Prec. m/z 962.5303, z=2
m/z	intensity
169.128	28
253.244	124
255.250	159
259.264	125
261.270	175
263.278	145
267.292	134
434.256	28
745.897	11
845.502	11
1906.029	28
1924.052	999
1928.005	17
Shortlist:
#1 [+304.2071]-EPVETAVVNDDK[+304.2071] - uncertain, 60%
#2 something unlisted - uncertain, 40%
Precursor neutral mass: 1923.046 Da
Matched peaks: b1 = 434.256, y11++ = 745.897, precursor = 1924.052

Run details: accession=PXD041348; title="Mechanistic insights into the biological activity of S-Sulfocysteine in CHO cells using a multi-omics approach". Organism(s): Cricetulus griseus. Conditions of this sample: run type: fraction series; strain: CHO-K1 GS; material: cells; extract: tryptic peptides, high pH reversed-phase fraction; fraction: fraction 1. enzyme=trypsin. The instrument in this experiment was timsTOF Pro.